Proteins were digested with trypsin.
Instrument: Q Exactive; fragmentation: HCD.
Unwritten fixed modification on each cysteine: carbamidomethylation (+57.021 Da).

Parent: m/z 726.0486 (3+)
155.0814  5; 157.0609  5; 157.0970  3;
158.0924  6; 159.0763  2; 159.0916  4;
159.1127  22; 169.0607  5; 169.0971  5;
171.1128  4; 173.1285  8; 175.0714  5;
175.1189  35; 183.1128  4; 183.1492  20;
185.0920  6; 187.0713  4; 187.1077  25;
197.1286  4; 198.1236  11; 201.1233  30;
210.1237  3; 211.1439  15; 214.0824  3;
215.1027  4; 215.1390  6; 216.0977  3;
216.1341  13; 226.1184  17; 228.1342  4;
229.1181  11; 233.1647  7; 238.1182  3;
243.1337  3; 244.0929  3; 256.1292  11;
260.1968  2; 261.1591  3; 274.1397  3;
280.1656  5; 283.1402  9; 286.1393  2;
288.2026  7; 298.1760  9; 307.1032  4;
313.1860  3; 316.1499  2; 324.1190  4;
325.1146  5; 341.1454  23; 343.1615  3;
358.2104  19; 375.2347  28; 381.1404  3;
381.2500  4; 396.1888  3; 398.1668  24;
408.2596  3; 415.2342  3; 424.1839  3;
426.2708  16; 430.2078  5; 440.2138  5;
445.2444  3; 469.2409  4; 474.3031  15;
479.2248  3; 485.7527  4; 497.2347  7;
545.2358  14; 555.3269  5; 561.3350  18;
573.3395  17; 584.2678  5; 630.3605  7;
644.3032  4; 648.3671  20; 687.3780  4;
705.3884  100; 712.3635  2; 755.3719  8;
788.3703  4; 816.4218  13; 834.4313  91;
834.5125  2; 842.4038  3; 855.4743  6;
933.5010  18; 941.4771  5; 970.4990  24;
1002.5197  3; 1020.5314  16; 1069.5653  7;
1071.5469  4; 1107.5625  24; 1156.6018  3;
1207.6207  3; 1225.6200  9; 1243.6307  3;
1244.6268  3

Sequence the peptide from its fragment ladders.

The precursor sits at m/z 726.0486 with charge 3+, so the neutral mass is 2175.124 Da.

We read the y series from the C-terminus, starting from water plus a proton (19.018):
y1 175.1189: +156.1011 = R
y2 288.2026: +113.0837 = L/I
y3 375.2347: +87.0321 = S
y4 474.3031: +99.0684 = V
y5 561.3350: +87.0319 = S
y6 648.3671: +87.0321 = S
y7 705.3884: +57.0213 = G
y8 834.4313: +129.0429 = E
y9 933.5010: +99.0697 = V
y10 1020.5314: +87.0304 = S
y11 1107.5625: +87.0311 = S
Delta (MH+ - last y): 1068.57 = a stretch of undetermined residues

b ions in order from the N-terminus, measured from a proton (1.007):
b2 216.1341: +215.1268 = a gap that may be K + S (this step gives no order)
b3 313.1860: +97.0519 = P
b4 426.2708: +113.0848 = L/I
b5 573.3395: +147.0687 = F
b6 630.3605: +57.0210 = G
b8 855.4743: +225.1138 = a gap that may be P + Q (this step gives no order)
b9 970.4990: +115.0247 = D
b10 1069.5653: +99.0663 = V
b11 1156.6018: +87.0365 = S
b12 1243.6307: +87.0289 = S

What the steps support is [gap 215.1268]PLFG[gap 225.1138]DVSSVEGSSVSLR; they leave the rest open. L is written for L/I.

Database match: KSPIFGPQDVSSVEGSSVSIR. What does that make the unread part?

KS accounts for the 215.1268 gap (calc. 215.127).
PQ accounts for the 225.1138 gap (calc. 225.111).
Whole peptide: calculated 2175.117 Da, measured 2175.124.

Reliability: secure, 99%
Matched peaks: 175.12 y1; 288.20 y2; 375.23 y3; 474.30 y4; 561.34 y5; 648.37 y6; 705.39 y7; 834.43 y8; 933.50 y9; 1020.53 y10; 1107.56 y11; 216.13 b2; 313.19 b3; 157.10 b3++; 426.27 b4; 573.34 b5; 630.36 b6; 855.47 b8; 970.50 b9; 485.75 b9++; 1069.57 b10; 1156.60 b11; 1243.63 b12; 158.09 y1-NH3; 358.21 y3-NH3; 687.38 y7-H2O; 816.42 y8-H2O; 1002.52 y10-H2O; 198.12 b2-H2O; 408.26 b4-H2O; 555.33 b5-H2O; 1225.62 b12-H2O; 155.08 internal GP; 157.06 internal SS-H2O; 159.08 internal EG-CO; 159.11 internal VS-CO; 169.06 internal EG-H2O; 169.10 internal VS-H2O; 173.13 internal SI-CO; 175.07 internal SS; 183.11 internal SI-H2O; 183.15 internal PI-CO; 185.09 internal SP; 187.07 internal EG; 187.11 internal VS; 201.12 internal SI; 211.14 internal PI; 215.10 internal DV; 216.10 internal QD-CO; 226.12 internal PQ; 229.12 internal VE; 233.16 internal IF-CO; 244.09 internal QD; 256.13 internal VSS-H2O; 261.16 internal IF; 274.14 internal VSS; 280.17 internal SPI-H2O; 283.14 internal GPQ; 286.14 internal VEG; 298.18 internal SPI; 316.15 internal SVE; 341.15 internal PQD; 343.16 internal QDV; 398.17 internal GPQD; 415.23 internal PIFG; 430.21 internal FGPQ; 440.21 internal PQDV; 445.24 internal SPIF; 1244.63 b12 M+1